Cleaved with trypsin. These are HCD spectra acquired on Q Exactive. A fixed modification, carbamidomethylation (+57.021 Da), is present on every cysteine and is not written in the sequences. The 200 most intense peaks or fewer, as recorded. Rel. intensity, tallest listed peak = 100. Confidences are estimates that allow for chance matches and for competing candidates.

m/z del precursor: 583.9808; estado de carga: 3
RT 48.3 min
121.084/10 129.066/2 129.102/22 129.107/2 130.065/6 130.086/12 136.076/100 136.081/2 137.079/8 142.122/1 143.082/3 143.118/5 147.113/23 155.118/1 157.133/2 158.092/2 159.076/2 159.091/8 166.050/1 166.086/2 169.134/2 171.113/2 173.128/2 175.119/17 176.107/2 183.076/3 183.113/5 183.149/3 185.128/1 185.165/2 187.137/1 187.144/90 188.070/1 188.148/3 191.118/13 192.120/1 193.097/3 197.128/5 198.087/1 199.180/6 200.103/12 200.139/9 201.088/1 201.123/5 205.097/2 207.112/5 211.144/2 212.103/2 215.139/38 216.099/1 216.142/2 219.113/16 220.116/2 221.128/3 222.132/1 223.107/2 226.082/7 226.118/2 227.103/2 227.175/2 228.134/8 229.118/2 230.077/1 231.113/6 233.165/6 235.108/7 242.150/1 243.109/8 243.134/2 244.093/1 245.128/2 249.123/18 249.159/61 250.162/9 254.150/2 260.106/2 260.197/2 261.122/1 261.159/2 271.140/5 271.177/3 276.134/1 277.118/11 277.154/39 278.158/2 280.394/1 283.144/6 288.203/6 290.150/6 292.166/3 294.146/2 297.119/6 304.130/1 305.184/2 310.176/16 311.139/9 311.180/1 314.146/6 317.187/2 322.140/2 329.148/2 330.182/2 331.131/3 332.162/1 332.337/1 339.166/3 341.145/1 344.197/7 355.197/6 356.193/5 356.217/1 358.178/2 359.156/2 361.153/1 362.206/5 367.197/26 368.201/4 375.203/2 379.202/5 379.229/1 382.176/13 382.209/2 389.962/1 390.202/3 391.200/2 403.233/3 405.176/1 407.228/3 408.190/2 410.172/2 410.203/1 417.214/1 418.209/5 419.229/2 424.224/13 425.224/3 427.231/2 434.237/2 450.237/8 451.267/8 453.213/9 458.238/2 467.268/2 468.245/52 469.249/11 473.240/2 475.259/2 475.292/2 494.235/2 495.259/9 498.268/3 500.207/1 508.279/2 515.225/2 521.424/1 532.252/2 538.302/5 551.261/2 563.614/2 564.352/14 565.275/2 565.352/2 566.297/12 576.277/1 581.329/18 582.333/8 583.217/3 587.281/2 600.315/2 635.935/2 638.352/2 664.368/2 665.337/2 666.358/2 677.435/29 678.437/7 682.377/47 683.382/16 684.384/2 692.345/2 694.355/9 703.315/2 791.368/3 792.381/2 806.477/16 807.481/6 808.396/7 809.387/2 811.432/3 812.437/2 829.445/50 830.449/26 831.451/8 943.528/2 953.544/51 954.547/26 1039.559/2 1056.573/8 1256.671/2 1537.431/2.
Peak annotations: y1+ +K (147.113); y2+ +Y (310.176); y3+ +G (367.197); y4+ +T (468.245); y5+ +I (581.329); y6+ +T (682.377); y7+ +F (829.445); y9+ +NL (1056.573); b2+ +LY (277.154); b3+ +F (424.224); b4+ +A (495.259); b5+ +A (566.297); b6+ +Q (694.355); b7+ +N (808.396); y1-H2O+ (129.102); y1-NH3+ (130.086); y2-H2O+ (292.166); y4-H2O+ (450.237); y6-H2O+ (664.368); y7-H2O+ (811.432); b7-NH3+ (791.368); a2+ (249.159); a4+ (467.268); a5+ (538.302); a6+ (666.358); internal AA (143.082); internal TG (159.076); internal TI-CO (187.144); internal FA-CO (191.118); internal TI-H2O (197.128); internal AQ (200.103); internal NL-CO (200.139); internal TI (215.139); internal FA (219.113); internal FT-CO (221.128); internal NL (228.134); internal FT-H2O (231.113); internal LF-CO (233.165); internal QN (243.109); internal FT (249.123); internal LF (261.159); internal AAQ (271.140); internal YF-CO (283.144); internal FAA (290.150); internal TGY-H2O (304.130); internal YF (311.139); internal AQN (314.146); internal TGY (322.140); internal LFT-H2O (344.197); internal QNL (356.193); internal LFT (362.206); internal NLF (375.203); internal YFA (382.176); internal FAAQ (418.209); internal AQNL (427.231); internal YFAA (453.213); internal LFTI (475.292); Imm-Y (136.076); Imm-Y iso1 (137.079); internal TI-CO iso1 (188.148); internal FA-CO iso1 (192.120); internal TI iso1 (216.142); internal FA iso1 (220.116); a2+ iso1 (250.162); b2+ iso1 (278.158); y2+ iso1 (311.180); y3+ iso1 (368.201); b3+ iso1 (425.224); y4+ iso1 (469.249); y5+ iso1 (582.333); y6+ iso1 (683.382); y6+ iso2 (684.384); y7-H2O+ iso1 (812.437); y7+ iso1 (830.449); y7+ iso2 (831.451)
Shortlist:
#1 LYFAAQNLFTITGYK (firm)
Modifications: none; Calculated monoisotopic mass: 1748.9138 Da; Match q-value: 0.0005; Precursor neutral mass: 1748.921 Da; Stretches of unproven order: L1-Y2